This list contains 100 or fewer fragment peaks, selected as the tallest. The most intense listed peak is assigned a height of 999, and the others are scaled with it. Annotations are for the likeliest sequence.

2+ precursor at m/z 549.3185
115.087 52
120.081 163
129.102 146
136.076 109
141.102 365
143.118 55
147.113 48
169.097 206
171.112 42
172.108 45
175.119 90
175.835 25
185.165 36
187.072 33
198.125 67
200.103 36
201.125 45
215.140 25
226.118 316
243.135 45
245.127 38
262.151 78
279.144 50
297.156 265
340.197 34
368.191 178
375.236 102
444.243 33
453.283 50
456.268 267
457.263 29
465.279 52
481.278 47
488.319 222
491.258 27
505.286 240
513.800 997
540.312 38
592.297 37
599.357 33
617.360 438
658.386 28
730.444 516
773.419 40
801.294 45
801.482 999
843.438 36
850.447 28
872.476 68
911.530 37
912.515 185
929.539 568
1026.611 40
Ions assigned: y1 = 175.119; y2 = 262.151; y3 = 375.236; y4 = 488.319; y5 = 617.360; y6 = 730.444; y7 = 801.482; y8 = 929.539; y8^2 = 465.279; y9^2 = 513.800; b2 = 169.097; b3 = 297.156; b4 = 368.191; b5 = 481.278; y2-NH3 = 245.127; y5-H2O = 599.357; y8-H2O = 911.530; y8-NH3 = 912.515; y8-H2O^2 = 456.268; y9-NH3^2 = 505.286; b3-H2O = 279.144; a2 = 141.102; a4 = 340.197; a5 = 453.283; precursor-H2O^2 = 540.312; int QA-CO = 172.108; int PQ-CO = 198.125; int QA = 200.103; int LS = 201.125; int LE-CO = 215.140; int PQ = 226.118; int LE = 243.135
Leading candidate: APQALEILSR
Confidence: 0.99
Also possible: none
PTMs: none
Molecular formula: C48H84N14O15
Calculated mass: 1096.6241 Da
Precursor error: -1.5 ppm

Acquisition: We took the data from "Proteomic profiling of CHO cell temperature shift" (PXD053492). Material from Cricetulus griseus was analysed. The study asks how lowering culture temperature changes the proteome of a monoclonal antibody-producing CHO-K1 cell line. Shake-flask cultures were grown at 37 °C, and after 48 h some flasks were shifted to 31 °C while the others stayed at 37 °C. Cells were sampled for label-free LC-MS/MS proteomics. Experimental condition: strain: CHO-K1 (monoclonal antibody producing); material: cells; medium: SFM-II; treatment: temperature shift to 31 °C. Peptides were generated by digestion with trypsin. How were the spectra acquired? On Orbitrap Eclipse, using HCD.